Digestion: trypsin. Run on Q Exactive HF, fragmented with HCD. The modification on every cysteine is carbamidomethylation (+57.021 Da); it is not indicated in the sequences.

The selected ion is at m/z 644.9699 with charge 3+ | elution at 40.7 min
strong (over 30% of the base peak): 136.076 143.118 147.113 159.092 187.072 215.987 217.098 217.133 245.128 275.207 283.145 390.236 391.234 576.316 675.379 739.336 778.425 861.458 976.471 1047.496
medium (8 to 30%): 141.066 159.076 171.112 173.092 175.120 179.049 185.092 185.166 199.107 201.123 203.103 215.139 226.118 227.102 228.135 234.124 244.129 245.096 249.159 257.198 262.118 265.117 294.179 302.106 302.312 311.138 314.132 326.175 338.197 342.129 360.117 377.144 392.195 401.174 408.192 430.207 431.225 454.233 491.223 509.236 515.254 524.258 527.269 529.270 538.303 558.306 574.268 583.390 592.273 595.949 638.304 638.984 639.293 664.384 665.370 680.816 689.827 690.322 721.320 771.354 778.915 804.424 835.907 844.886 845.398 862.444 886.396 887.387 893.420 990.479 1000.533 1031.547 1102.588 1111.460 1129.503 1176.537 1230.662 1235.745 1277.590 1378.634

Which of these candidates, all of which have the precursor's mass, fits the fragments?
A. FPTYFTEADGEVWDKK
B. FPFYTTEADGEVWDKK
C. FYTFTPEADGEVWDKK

B (FPFYTTEADGEVWDKK).

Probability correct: 99%
Peak assignments: 217.133: a2; 275.207: y2; 245.128: b2; 136.076: Y immonium; 576.316: y4; 675.379: y5; 861.458: y7; 147.113: y1; 976.471: y8; 283.145: internal FY-CO; 159.092: W immonium; 187.072: internal AD; 390.236: y3; 739.336: b6-H2O; 1047.496: y9; 408.192: internal PFY; 893.420: y15 2+; 431.225: y7 2+; 771.354: y13 2+; 595.949: y15 3+; 844.886: y14 2+; 689.827: y12 2+; 265.117: internal YT; 159.076: internal AD-CO; 185.092: internal TT-H2O; 1277.590: y11; 1378.634: y12; 524.258: y9 2+; 392.195: b3; 311.138: internal FY; 886.396: b7; 244.129: internal DK; 203.103: internal TT; 680.816: y12-H2O 2+; 1176.537: y10; 430.207: internal WDK; 515.254: y9-H2O 2+; 257.198: y2-H2O; 509.236: internal PFYT; 1111.460: b10-H2O; 804.424: y6; 338.197: y5 2+; 639.293: y11 2+; 638.304: b5-H2O; 1129.503: b10; 558.306: y4-H2O